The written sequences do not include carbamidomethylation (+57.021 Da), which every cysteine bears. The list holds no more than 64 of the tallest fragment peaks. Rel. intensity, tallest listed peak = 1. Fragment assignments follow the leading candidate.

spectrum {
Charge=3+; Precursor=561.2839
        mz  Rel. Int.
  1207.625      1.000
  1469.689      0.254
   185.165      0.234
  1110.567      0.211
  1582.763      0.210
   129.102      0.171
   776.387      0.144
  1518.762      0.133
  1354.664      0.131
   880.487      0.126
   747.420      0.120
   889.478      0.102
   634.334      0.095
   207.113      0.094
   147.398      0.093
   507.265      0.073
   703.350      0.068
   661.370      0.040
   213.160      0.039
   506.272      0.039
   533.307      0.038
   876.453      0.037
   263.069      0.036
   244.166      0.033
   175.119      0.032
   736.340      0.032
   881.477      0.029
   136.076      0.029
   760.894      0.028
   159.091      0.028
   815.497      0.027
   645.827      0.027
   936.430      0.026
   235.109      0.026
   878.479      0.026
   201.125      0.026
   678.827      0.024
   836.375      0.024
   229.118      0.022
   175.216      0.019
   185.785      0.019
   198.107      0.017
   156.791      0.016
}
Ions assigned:
y1	175.119
y4	506.272
y6	634.334
y7	747.420
y8	876.453
y9++	507.265
y10	1110.567
y11	1207.625
y12	1354.664
y13	1469.689
y14	1582.763
b2	213.160
y14-CH4SO	1518.762
a2	185.165
internal LD-CO	201.125
internal AY-CO	207.113
internal LD	229.118
internal AY	235.109
internal DM(ox)	263.069
imm. Y	136.076
ID: VLDM(ox)PPHELGAPAYR (99%)
Monoisotopic mass: 1680.8294 Da | Precursor mass error: +0.3 ppm | Share of listed intensity explained: 71% | Bond coverage: 11 of 14

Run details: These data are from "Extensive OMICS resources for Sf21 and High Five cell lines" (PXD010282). Species listed for the study: Spodoptera frugiperda and Trichoplusia ni. The sample: strain: High Five; material: cells; extract: tryptic peptides, high pH reversed-phase prefractionated; method: MaxQuant Andromeda peak list, HCD FTMS. The protease used was trypsin. These are deconvoluted peaks, so an ion of higher charge, the precursor included, can appear at its 1+ m/z.